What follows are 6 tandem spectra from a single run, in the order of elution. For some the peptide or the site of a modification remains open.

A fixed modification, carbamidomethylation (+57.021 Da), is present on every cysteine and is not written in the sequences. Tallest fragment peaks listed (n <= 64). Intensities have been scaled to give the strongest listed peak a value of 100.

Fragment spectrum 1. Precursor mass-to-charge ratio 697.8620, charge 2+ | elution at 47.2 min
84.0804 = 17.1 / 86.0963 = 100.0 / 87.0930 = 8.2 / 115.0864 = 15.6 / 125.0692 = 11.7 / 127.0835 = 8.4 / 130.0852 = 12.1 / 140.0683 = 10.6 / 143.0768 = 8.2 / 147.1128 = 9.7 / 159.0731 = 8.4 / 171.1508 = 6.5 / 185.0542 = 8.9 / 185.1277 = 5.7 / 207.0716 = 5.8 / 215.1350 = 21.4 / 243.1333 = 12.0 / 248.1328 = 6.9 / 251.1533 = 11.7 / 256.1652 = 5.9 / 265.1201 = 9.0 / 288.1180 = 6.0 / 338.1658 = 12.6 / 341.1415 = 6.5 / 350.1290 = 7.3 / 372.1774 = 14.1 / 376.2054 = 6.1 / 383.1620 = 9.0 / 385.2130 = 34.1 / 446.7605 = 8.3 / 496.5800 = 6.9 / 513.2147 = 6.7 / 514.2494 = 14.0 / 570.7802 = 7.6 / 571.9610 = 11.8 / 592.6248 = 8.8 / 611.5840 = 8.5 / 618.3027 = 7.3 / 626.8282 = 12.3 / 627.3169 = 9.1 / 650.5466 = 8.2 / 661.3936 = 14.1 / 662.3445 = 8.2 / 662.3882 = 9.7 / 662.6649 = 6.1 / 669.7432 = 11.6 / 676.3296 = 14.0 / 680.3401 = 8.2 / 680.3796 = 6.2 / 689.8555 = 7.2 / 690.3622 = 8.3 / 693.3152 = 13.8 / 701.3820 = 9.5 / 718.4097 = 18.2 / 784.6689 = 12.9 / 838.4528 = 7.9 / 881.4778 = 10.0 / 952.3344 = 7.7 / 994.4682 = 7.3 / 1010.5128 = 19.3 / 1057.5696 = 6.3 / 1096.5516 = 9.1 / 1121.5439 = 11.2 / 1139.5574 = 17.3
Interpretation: AAIEEYGTELK[Carbamyl]K 0.70
Explained peaks:
mz,ion
84.0804,imm K-NH3
86.0963,imm L/I
115.0864,a2+
125.0692,b2-H2O+
130.0852,y1-NH3+
147.1128,y1+
185.1277,internal-AI
243.1333,internal-IE
256.1652,b3+
288.1180,internal-GTE
372.1774,internal-IEE
385.2130,b4+
514.2494,b5+
618.3027,y10-NH3++
626.8282,y10++
661.3936,y5+
662.3445,y11++
701.3820,y6-NH3+
718.4097,y6+
881.4778,y7+
1010.5128,y8+
1121.5439,y9-H2O+
1139.5574,y9+

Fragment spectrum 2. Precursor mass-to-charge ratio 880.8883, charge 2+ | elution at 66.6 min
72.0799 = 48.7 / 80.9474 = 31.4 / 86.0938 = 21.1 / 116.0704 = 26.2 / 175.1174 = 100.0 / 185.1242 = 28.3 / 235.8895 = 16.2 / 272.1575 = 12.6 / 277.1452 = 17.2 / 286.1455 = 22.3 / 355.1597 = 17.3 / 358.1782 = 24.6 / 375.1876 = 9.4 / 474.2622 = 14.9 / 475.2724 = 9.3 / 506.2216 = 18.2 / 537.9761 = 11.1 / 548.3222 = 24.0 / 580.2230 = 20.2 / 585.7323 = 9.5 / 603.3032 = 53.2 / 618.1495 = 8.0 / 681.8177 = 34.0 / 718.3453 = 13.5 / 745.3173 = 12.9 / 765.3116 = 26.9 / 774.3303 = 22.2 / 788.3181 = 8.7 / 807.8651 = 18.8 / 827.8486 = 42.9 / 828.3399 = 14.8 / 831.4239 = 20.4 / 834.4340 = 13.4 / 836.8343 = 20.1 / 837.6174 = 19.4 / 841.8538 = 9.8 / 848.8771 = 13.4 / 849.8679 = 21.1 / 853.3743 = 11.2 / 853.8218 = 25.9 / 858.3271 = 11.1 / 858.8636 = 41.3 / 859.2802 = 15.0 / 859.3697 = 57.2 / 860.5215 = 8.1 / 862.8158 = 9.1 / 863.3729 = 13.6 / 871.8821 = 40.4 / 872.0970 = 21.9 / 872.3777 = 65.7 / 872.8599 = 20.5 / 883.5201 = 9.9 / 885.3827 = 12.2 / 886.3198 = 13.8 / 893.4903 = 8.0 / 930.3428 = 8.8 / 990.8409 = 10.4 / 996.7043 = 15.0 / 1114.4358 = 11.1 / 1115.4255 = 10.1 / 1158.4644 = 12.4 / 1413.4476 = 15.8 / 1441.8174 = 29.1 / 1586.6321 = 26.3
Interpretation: TLGFATEGDIDEVAER with a calcium ion in place of two protons (+37.947 Da) (unlocalised) 0.40
Explained peaks:
mz,ion
72.0799,imm V
86.0938,imm L/I
175.1174,y1+
272.1575,b3+
286.1455,y2-H2O+
358.1782,y3-NH3+
474.2622,y4+
585.7323,y10++
603.3032,y5+
718.3453,y6+
745.3173,y13++
765.3116,y14-NH3++
831.4239,y7+
871.8821,precursor-H2O++
872.3777,precursor-NH3++
930.3428,b9+
1158.4644,b11+
1586.6321,b15+

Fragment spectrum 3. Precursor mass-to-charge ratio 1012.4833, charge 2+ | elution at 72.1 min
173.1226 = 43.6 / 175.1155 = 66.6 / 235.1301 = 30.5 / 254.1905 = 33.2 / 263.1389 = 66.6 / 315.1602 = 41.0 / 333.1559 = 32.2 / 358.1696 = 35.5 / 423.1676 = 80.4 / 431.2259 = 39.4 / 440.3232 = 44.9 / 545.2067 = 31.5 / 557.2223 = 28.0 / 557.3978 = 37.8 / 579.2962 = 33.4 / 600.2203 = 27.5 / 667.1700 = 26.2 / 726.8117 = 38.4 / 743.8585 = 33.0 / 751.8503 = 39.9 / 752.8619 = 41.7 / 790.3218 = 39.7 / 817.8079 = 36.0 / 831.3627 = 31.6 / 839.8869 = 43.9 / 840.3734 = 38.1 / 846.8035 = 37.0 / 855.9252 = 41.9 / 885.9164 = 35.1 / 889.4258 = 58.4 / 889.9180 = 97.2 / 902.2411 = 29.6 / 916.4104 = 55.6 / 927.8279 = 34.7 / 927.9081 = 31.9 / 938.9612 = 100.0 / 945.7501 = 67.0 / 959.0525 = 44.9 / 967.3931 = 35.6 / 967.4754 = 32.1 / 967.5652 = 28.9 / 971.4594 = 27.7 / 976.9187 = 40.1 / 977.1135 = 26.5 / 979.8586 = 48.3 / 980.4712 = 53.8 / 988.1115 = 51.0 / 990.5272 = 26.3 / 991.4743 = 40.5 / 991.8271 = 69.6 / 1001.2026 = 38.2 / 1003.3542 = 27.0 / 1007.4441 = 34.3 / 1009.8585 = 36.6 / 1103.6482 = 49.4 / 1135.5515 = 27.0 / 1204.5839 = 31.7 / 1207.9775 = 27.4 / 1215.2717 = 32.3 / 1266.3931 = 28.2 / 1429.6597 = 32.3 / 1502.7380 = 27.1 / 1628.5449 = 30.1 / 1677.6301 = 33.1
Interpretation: unassigned

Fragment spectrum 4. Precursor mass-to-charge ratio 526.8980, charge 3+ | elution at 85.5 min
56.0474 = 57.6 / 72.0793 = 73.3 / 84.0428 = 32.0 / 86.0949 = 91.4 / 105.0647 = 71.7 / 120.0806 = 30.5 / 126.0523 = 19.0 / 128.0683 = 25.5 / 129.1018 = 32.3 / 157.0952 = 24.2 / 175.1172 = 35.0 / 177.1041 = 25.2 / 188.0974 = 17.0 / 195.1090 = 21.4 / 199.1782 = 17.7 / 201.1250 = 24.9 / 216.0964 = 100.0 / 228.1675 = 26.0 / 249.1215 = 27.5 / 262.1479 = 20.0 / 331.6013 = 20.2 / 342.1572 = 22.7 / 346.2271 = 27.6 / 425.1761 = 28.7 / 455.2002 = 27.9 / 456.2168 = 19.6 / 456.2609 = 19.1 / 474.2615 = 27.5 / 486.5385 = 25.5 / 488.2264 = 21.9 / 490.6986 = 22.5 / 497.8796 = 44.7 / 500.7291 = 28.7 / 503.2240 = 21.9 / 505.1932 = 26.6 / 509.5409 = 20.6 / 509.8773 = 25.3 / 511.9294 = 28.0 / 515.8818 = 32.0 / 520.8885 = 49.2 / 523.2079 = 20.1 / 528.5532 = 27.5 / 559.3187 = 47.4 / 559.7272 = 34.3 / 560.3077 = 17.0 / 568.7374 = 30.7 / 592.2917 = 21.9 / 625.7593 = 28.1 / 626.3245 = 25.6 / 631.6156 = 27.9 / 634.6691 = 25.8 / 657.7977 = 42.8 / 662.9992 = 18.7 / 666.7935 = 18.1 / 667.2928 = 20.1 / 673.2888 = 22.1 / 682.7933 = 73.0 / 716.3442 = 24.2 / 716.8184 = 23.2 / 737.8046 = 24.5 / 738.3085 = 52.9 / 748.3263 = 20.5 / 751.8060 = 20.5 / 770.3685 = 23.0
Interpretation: none found

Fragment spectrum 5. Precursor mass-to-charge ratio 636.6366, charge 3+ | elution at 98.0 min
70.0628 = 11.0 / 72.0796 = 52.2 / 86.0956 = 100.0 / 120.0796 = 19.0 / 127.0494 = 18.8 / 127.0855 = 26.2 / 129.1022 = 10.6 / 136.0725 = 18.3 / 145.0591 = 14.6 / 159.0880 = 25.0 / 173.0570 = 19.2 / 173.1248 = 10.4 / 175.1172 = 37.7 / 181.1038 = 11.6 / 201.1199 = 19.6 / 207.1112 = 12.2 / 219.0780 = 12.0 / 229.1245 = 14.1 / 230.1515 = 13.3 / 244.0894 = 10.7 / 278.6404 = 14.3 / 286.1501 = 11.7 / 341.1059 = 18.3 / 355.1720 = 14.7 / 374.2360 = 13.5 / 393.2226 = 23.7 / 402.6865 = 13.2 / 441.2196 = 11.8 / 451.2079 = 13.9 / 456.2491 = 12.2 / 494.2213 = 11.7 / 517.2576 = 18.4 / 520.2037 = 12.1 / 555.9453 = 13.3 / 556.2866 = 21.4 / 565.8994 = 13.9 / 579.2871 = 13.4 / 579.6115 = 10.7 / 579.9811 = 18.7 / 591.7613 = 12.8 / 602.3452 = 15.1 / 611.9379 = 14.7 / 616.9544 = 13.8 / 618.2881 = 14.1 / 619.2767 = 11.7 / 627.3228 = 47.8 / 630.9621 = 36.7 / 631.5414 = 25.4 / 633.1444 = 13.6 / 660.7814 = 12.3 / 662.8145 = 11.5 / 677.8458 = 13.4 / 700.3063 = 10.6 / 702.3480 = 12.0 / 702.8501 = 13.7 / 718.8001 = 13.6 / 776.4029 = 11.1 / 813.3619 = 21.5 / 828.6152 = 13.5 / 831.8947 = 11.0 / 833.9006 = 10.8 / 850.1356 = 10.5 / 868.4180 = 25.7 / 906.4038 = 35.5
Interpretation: GDADFALIQNDVAYFAR with a sodium ion in place of a proton (+21.982 Da); the site is not settled 0.40
Explained peaks:
mz,ion
72.0796,imm V
86.0956,imm L/I
120.0796,imm F
145.0591,a2+
173.0570,b2+
175.1172,y1+
244.0894,b3+
341.1059,b4-H2O+
393.2226,y3+
556.2866,y4+
627.3228,y5+
630.9621,precursor-NH3+++
868.4180,y15++

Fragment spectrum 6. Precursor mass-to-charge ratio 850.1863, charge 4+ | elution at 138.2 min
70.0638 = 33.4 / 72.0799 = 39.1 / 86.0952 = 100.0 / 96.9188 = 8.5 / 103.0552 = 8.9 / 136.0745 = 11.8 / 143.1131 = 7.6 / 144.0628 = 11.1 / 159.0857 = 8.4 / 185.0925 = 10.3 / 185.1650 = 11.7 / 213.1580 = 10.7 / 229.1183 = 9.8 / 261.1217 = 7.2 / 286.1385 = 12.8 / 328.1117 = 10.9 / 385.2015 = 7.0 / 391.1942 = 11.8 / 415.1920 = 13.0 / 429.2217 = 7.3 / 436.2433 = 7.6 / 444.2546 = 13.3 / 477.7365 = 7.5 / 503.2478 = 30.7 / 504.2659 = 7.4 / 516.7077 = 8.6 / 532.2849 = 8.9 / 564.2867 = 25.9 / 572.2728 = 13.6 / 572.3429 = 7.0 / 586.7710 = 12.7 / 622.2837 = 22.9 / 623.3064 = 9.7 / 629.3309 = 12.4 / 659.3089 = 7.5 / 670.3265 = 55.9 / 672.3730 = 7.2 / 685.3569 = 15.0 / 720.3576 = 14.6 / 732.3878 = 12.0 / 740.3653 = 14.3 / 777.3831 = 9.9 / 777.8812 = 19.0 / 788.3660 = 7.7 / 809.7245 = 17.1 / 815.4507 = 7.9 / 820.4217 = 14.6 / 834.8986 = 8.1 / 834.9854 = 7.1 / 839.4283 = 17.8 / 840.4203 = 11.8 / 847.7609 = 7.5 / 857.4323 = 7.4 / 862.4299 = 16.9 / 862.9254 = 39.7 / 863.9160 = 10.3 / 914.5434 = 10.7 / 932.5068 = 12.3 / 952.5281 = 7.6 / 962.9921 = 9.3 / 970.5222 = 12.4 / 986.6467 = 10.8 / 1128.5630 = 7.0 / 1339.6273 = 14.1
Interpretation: VEWLETVIPYLESLGLDVPDPDEVDKPTAR as its M+2 isotope 0.90
Explained peaks:
mz,ion
70.0638,imm P
72.0799,imm V
86.0952,imm L/I
136.0745,imm Y
185.1650,internal-VI-CO
213.1580,internal-VI
229.1183,b2+
261.1217,internal-PY
286.1385,internal-GLD
328.1117,internal-DPD
415.1920,b3+
444.2546,y4+
503.2478,internal-PYLE
564.2867,y10++
572.3429,y5+
670.3265,y12++
740.3653,b6-H2O+
777.3831,y14++
777.8812,y14++ M+1
839.4283,b7-H2O+
857.4323,b7+
862.4299,y16++
862.9254,y16++ M+1
952.5281,b8-H2O+
970.5222,b8+
1339.6273,y12+

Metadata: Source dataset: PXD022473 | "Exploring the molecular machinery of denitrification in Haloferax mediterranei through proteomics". Origin (species): Haloferax mediterranei ATCC 33500. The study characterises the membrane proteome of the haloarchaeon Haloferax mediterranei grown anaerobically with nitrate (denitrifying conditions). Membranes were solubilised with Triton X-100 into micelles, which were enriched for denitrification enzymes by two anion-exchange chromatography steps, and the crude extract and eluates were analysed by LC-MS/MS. Recorded for this sample: strain: R-4 (ATCC 33500); material: membrane fraction (detergent micelles); genotype: wild type; treatment: anaerobic with 50 mM nitrate (denitrifying); time: 6 days anaerobic incubation; medium: 20% salt water with 0.5% yeast extract; extract: Triton X-100 solubilised membrane proteins; method: reversed-phase peptide LC, positive ESI QTOF, Auto MS/MS. Proteins were digested with trypsin. Ions fragmented via CID.